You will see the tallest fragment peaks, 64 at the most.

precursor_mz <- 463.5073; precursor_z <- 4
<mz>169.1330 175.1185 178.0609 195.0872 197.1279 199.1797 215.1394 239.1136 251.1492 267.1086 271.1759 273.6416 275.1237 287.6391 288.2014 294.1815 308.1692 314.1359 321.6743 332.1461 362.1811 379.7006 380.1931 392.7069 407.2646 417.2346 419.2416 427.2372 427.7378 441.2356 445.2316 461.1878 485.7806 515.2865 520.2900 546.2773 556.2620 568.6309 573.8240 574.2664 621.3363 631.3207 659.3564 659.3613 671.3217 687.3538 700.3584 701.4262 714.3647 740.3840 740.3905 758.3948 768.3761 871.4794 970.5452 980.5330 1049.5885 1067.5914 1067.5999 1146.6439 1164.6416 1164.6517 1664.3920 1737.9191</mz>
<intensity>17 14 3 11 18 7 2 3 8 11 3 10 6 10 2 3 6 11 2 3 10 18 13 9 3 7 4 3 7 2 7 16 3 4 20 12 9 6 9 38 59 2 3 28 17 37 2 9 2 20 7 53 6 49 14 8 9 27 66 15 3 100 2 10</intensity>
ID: IGHHELPPVLHTTMLR
Confidence: near certain
Modifications: none
Chemical formula: C83H135N25O21S
Theoretical neutral mass: 1849.9985 Da
Error: +0.9 ppm
Share of listed intensity explained: 86%
Protein: Serine/threonine-protein kinase/endoribonuclease IRE2 (ERN2, Q76MJ5)
Location: 360-375
Taxon: Homo sapiens
Measured neutral mass: 1850.000 Da
Peptide ends: one end was not made by the enzyme
Fragment assignments: 175.12 is y1, 288.20 is y2, 419.24 is y3, 520.29 is y4, 621.34 is y5, 758.39 is y6, 379.70 is y6(2+), 871.48 is y7, 970.55 is y8, 485.78 is y8(2+), 1067.60 is y9, 1164.65 is y10, 515.29 is y13(3+), 1737.92 is y15, 308.17 is b3, 445.23 is b4, 574.27 is b5, 287.64 is b5(2+), 687.35 is b6, 392.71 is b7(2+), 441.24 is b8(2+), 980.53 is b9, 271.18 is y2-NH3, 740.38 is y6-H2O, 427.24 is y7-H2O(2+), 1049.59 is y9-H2O, 1146.64 is y10-H2O, 573.82 is y10-H2O(2+), 556.26 is b5-H2O, 417.23 is a4, 546.28 is a5, 659.36 is a6, 169.13 is internal PV-CO, 195.09 is internal GH, 197.13 is internal PV, 239.11 is internal HT, 251.15 is internal LH, 267.11 is internal HE, 275.12 is internal HH, 294.18 is internal PPV, 332.15 is internal GHH, 362.18 is internal HEL-H2O, 380.19 is internal HEL, 407.26 is internal LPPV, 461.19 is internal GHHE

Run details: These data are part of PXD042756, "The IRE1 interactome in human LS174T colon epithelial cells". organism=Homo sapiens. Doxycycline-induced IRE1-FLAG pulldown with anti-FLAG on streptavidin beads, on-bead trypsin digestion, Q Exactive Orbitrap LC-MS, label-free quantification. Conditions of this sample: strain: LS174T; material: colon epithelial cell line. The proteins underwent trypsin digestion. Acquisition was done on Q Exactive. Processing: isotope clusters collapsed and converted to charge 1; other peaks left as measured.